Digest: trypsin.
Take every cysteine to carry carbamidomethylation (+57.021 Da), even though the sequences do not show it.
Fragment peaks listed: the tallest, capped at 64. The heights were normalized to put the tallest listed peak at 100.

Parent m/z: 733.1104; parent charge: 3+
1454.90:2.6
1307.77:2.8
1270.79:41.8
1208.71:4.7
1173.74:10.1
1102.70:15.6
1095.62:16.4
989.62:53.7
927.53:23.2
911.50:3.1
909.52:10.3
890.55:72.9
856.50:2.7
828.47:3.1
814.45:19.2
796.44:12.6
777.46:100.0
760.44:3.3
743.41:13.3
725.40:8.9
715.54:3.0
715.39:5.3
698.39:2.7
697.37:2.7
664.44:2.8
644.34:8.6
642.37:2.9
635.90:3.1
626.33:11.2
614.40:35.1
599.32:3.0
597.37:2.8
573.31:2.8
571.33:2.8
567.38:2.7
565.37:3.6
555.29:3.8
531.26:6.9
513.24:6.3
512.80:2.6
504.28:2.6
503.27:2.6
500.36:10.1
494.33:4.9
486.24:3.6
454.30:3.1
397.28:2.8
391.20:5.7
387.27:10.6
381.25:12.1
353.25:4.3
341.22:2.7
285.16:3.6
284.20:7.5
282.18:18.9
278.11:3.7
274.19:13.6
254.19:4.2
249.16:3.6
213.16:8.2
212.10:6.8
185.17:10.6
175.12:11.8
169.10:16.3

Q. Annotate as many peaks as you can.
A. 175.12 [y1], 274.19 [y2], 387.27 [y3], 500.36 [y4], 614.40 [y5], 777.46 [y6], 890.55 [y7], 989.62 [y8], 1102.70 [y9], 1173.74 [y10], 1270.79 [y11], 635.90 [y11²⁺], 531.26 [b6], 644.34 [b7], 743.41 [b8], 814.45 [b9], 927.53 [b10], 1095.62 [b12], 1208.71 [b13], 1307.77 [b14], 597.37 [y5-NH3], 760.44 [y6-NH3], 212.10 [b3-H2O], 626.33 [b7-H2O], 725.40 [b8-H2O], 796.44 [b9-H2O], 909.52 [b10-H2O], 503.27 [a6], 169.10 [internal PA], 185.17 [internal LV-CO], 213.16 [internal LV], 278.11 [internal YN], 282.18 [internal AIP], 284.20 [internal GLL], 341.22 [internal NLL], 381.25 [internal VAIP], 391.20 [internal IYN], 397.28 [internal LLVA], 494.33 [internal PAIVI], 504.28 [internal IYNL]

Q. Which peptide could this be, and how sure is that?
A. ATGMGLLVAIPAIVIYNLLVR (almost certain)

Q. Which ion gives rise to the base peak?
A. Ion: y6. m/z: 777.46. Corresponds to the last 6 residues (YNLLVR), charge 1+.

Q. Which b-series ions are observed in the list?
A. b6, b7, b8, b9, b10, b12, b13 and b14.

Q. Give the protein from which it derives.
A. Putative biopolymer transport protein ExbB-like 2 (HP_1445, O25986, Helicobacter pylori), residues 103 to 123.